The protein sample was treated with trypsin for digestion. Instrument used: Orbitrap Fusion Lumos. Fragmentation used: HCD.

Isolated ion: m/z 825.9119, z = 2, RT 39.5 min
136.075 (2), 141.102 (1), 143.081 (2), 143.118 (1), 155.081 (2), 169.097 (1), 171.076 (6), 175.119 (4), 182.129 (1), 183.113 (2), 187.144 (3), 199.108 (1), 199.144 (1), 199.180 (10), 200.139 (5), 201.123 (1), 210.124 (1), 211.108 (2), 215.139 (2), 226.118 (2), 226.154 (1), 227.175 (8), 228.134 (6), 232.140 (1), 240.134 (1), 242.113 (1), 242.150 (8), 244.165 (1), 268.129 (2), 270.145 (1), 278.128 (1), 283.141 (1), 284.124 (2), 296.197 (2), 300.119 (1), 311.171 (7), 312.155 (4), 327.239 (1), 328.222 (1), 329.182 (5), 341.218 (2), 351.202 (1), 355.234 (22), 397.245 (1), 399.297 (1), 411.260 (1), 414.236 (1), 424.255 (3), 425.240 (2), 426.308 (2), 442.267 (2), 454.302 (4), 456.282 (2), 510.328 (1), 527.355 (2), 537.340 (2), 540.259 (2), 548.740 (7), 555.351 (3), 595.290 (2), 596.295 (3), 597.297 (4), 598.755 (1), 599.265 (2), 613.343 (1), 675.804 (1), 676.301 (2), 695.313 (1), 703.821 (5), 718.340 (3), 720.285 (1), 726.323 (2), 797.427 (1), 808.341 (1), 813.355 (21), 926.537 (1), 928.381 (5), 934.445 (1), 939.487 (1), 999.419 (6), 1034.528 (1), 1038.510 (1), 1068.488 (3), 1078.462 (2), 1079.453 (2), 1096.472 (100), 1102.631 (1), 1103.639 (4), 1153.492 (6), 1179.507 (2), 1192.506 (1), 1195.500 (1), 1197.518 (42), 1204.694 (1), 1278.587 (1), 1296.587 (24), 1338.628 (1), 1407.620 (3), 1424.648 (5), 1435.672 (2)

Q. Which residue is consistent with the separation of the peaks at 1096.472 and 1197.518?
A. The residue mass of threonine (T) is 101.048, which matches the gap of 101.046.

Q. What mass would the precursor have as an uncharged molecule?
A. Result 1649.809 Da; calc: (m/z − 1.00728) × 2.

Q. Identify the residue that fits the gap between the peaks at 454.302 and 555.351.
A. The spacing comes out at 101.049. That corresponds to threonine (T), residue mass 101.048.

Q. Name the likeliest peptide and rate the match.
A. LLQVTPADSGEYVCR - 0.99

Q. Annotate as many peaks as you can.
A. {"136.075": "Imm-Y", "141.102": "int. PA-CO", "169.097": "int. PA", "175.119": "y1", "183.113": "int. VT-H2O", "199.108": "int. TP", "199.180": "a2", "200.139": "int. QV-CO", "201.123": "int. VT", "227.175": "b2", "228.134": "int. QV", "242.150": "int. LQ", "270.145": "int. TPA", "278.128": "y2", "284.124": "int. PAD", "311.171": "int. QVT-H2O", "327.239": "a3", "329.182": "int. QVT", "341.218": "int. LQV", "355.234": "b3", "426.308": "a4", "442.267": "int. LQVT", "454.302": "b4", "527.355": "a5", "537.340": "b5-H2O", "540.259": "y4", "548.740": "y10++", "555.351": "b5", "599.265": "y11++", "703.821": "y13-H2O++", "726.323": "y6", "813.355": "y7", "928.381": "y8", "999.419": "y9", "1078.462": "y10-H2O", "1079.453": "y10-NH3", "1096.472": "y10", "1179.507": "y11-H2O", "1197.518": "y11", "1278.587": "y12-H2O", "1296.587": "y12", "1407.620": "y13-NH3", "1424.648": "y13"}

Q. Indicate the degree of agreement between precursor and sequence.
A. The m/z calculates to 825.9114, so the error is +0.6 ppm.

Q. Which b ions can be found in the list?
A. b2, b3, b4 and b5.

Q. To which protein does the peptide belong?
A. Basement membrane-specific heparan sulfate proteoglycan core protein (HSPG2, P98160), residues 2490 to 2504.

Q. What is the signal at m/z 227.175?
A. m/z 227.175: b2, the first 2 residues (LL), charge 1+.